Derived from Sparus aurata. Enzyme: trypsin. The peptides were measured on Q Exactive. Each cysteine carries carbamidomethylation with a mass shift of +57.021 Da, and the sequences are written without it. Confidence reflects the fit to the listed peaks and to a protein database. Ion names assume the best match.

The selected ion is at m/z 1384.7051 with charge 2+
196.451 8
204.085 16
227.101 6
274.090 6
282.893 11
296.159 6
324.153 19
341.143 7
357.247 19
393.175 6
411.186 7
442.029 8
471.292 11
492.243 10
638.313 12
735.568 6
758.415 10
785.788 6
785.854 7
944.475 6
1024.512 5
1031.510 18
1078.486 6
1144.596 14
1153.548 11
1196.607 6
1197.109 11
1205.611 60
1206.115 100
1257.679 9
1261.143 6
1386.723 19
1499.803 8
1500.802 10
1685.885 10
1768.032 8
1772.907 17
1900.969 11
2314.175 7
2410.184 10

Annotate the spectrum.
357.247 -> y3, 471.292 -> y4, 758.415 -> y6, 944.475 -> y8, 1031.510 -> y9, 1144.596 -> y10, 1257.679 -> y11, 1386.723 -> y12, 1499.803 -> y13, 1685.885 -> y14, 1772.907 -> y15, 1900.969 -> y16, 2410.184 -> y21, 1205.611 -> y21^2+, 1196.607 -> y21-H2O^2+, 1197.109 -> y21-NH3^2+, 1261.143 -> y22-NH3^2+, 341.143 -> b3-H2O, 227.101 -> int(PE), 324.153 -> int(PPE), 411.186 -> int(PPES), 638.313 -> int(PPESVQ), 1206.115 -> y21^2+ M+1, 1500.802 -> y13 M+1

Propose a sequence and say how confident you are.
- ETQPPESVQSWIELLSGETWNPLK (confidence 90%)

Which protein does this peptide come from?
Golgi phosphoprotein 3 (LOC115592890, A0A671UP43), residues 137 to 160.

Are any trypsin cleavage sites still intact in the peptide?
None were missed.